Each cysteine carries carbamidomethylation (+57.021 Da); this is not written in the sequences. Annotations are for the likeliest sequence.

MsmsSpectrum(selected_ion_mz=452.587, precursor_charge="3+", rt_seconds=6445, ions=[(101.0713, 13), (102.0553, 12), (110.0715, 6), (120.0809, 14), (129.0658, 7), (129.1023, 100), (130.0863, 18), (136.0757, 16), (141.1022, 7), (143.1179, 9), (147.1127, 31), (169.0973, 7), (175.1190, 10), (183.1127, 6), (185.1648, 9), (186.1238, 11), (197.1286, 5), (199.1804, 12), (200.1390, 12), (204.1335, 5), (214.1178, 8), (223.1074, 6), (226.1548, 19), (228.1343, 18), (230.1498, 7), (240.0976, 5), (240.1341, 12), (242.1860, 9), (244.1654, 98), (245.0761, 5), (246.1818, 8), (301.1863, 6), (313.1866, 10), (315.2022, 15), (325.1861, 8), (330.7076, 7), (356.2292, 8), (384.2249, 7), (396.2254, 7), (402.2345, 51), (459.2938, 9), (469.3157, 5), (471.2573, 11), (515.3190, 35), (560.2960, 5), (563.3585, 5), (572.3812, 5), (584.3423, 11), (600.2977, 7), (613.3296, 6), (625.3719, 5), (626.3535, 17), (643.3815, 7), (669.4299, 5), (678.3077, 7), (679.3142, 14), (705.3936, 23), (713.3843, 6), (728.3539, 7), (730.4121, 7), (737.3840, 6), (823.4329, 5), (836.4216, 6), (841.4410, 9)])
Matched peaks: 101.07 [immonium Q]; 102.06 [immonium E]; 129.10 [y1-H2O]; 130.09 [y1-NH3]; 141.10 [internal AP-CO]; 147.11 [y1]; 169.10 [internal AP]; 200.14 [internal NL-CO]; 226.15 [b4-H2O^2+]; 228.13 [internal NL]; 242.19 [b2]; 244.17 [y2]; 245.08 [internal DE]; 313.19 [y6-H2O^2+]; 315.20 [y3]; 356.23 [b3]; 384.22 [y4-H2O]; 402.23 [y4]; 469.32 [b4]; 471.26 [internal KNLD]; 515.32 [y5]; 584.34 [b5]; 613.33 [y11-NH3^2+]; 625.37 [y6-H2O]; 626.35 [y6-NH3]; 643.38 [y6]; 713.38 [b6]; 823.43 [b7-H2O]; 841.44 [b7]
What it could be:
* LKNLDEQLSAPK (prob. 99%)
Chemical formula: C59H102N16O20; Bonds covered: 10 of 11; Species: Homo sapiens

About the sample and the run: The sample was sourced from Homo sapiens. Conditions of this sample: material: cell line; strain: PEO1. Proteolysis was carried out with trypsin. Fragmentation by HCD.